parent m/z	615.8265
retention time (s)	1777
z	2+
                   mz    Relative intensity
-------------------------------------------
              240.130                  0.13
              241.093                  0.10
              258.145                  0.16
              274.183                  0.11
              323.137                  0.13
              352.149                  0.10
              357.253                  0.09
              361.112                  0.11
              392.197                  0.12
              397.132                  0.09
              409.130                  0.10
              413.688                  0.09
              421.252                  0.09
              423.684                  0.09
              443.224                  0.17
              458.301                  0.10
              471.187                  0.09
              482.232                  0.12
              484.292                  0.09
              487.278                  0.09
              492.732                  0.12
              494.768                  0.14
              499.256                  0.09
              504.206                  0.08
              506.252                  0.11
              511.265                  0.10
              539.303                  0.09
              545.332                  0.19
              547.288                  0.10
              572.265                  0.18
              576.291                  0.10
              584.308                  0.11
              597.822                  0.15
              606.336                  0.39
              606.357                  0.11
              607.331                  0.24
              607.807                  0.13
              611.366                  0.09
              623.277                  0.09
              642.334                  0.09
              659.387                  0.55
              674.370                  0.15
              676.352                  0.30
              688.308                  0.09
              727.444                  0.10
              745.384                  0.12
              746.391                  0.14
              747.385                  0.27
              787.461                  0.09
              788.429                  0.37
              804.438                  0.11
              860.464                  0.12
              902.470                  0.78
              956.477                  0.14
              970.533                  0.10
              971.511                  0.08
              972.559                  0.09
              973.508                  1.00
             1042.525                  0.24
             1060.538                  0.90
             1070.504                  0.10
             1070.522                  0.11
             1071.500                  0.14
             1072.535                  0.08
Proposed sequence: [+57.0215]-ISANENSLAVR
Assignment confidence: probable
Mods: carbamidomethylation on the N-terminus
Share of listed intensity explained: 46%
Bond coverage: 8 of 10
Organism: Homo sapiens
Identified fragments:
y2+	274.183
y4+	458.301
y5+	545.332
y6+	659.387
y7+	788.429
y8+	902.470
y9+	973.508
y10+	1060.538
b2+	258.145
b4+	443.224
b5+	572.265
y9-NH3+	956.477
y10-H2O+	1042.525
b2-H2O+	240.130

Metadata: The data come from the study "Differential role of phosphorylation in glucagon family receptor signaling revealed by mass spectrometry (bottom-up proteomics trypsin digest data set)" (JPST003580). Sampled organism(s): Homo sapiens. Proteolysis: trypsin.